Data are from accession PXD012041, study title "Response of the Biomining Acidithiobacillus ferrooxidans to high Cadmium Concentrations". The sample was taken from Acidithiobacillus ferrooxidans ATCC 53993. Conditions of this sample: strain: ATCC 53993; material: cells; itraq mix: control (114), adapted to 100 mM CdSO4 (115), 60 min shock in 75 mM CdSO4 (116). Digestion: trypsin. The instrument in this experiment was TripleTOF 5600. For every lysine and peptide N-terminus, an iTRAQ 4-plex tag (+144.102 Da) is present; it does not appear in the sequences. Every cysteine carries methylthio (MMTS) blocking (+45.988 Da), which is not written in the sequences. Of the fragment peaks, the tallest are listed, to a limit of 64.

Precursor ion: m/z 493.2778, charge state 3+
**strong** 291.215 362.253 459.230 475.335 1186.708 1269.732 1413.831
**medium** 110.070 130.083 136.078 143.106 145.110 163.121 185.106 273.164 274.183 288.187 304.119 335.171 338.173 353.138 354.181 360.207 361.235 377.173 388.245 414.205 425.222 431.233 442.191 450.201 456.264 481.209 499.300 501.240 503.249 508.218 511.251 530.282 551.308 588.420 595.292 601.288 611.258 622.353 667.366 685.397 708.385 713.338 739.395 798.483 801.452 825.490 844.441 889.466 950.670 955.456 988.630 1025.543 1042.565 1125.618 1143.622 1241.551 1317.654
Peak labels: tag ion 145.110, y1 291.215, y2 362.253, y3 475.335, y4 588.420
Leading candidate: M[+15.9949]PSREELLAK
Est. probability: 0.99
Could also be: none
Monoisotopic mass: 1476.8214 Da
Precursor error: -6.6 ppm
Explained intensity: 19%
Protein: Large ribosomal subunit protein uL10 (rplJ, B5ELX0)
Taxon: Acidithiobacillus ferrooxidans